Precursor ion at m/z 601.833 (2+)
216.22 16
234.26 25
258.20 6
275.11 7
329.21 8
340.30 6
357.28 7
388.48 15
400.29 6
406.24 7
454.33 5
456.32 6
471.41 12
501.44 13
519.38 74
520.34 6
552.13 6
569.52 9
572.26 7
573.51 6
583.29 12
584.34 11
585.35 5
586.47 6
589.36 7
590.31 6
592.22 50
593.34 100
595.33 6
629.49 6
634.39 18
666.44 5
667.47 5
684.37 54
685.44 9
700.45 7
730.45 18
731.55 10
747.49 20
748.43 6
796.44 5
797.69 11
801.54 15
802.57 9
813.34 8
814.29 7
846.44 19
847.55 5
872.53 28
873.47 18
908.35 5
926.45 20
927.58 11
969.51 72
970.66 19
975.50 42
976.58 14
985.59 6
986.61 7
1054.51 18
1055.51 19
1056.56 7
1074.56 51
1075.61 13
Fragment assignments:
- 234.26: y_2 +SK
- 406.24: y_4 +GD
- 519.38: y_5 +I
- 634.39: y_6 +D
- 747.49: y_7 +L
- 846.44: y_8 +V
- 975.50: y_9 +E
- 1074.56: y_10 +V
- 357.28: b_3 +KVE
- 456.32: b_4 +V
- 684.37: b_6 +LD
- 969.51: b_9 +IGD
- 216.22: y_2-H2O
- 730.45: y_7-NH3
- 340.30: b_3-NH3
- 666.44: b_6-H2O
- 329.21: a_3
- 520.34: y_5 isotope
- 685.44: b_6 isotope
- 731.55: y_7-NH3 isotope
- 748.43: y_7 isotope
- 847.55: y_8 isotope
- 970.66: b_9 isotope
- 976.58: y_9 isotope
- 1075.61: y_10 isotope
Matches: {"KVEVLDIGDSK": "very strong"}
Molecular formula: C52H91N13O19 | Calculated monoisotopic mass: 1201.6554 Da | Share of listed intensity explained: 51% | Measured neutral mass: 1201.651 Da | Order taken from the database: G8-D9, S10-K11

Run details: Species listed for the study: Bathymodiolus thermophilus and Bathymodiolus azoricus. The sample: material: gill tissue. The proteins underwent trypsin digestion. Low-resolution MS/MS; allow 0.5 m/z on fragment masses.